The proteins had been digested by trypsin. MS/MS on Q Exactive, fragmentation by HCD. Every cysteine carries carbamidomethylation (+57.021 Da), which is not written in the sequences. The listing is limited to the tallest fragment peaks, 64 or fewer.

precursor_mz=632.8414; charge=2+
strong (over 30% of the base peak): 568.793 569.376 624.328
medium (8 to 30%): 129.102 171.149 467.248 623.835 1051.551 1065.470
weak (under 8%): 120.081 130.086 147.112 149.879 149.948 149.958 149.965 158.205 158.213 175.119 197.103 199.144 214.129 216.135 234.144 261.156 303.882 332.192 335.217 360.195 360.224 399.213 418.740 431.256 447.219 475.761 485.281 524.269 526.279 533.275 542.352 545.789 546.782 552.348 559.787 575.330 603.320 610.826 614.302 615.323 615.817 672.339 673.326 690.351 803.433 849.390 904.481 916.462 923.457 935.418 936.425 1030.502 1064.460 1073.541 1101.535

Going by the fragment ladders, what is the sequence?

In neutral form, the 2+ precursor at m/z 632.8414 has a mass of 1263.668 Da.

Start at 19.018 (water plus a proton) and follow the y series from the C-terminus:
y1 147.112: +128.094 = K
y3 332.192: +185.080 = a gap (could be A + N, or G + Q, in either order)
y4 447.219: +115.027 = D
y5 603.320: +156.101 = R
y6 690.351: +87.031 = S
y7 803.433: +113.082 = L/I
y8 904.481: +101.048 = T
y9 1051.551: +147.070 = F
Delta mass, final y ion to intact peptide (MH+): 213.12 = a gap (could be G + R, or N + V, in either order)

We read the b series from the N-terminus, starting from a proton (1.007):
b2 214.129: +213.122 = a gap (could be G + R, or N + V, in either order)
b? 575.330: +361.201 = an unread stretch

Together the steps give [213.122 Da]FTLSRD[185.080 Da]K, with each open stretch written as its mass. I and L are not distinguished.

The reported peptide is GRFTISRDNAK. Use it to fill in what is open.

- GR: calculated 213.123, observed 213.122
- NA: calculated 185.080, observed 185.080
Total: 1263.668 Da calculated, 1263.668 Da from the precursor.

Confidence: confident, 99%
Peak identities:
- 120.081: immonium F
- 129.102: y1-H2O
- 130.086: y1-NH3
- 147.112: y1
- 197.103: b2-NH3
- 214.129: b2
- 332.192: y3
- 447.219: y4
- 467.248: b8 2+
- 524.269: b9 2+
- 526.279: y9 2+
- 559.787: b10 2+
- 575.330: b5
- 603.320: y5
- 623.835: precursor-H2O 2+
- 624.328: precursor-NH3 2+
- 672.339: y6-H2O
- 673.326: y6-NH3
- 690.351: y6
- 803.433: y7
- 904.481: y8
- 916.462: b8-NH3
- 1030.502: b9-NH3
- 1051.551: y9
- 1101.535: b10-NH3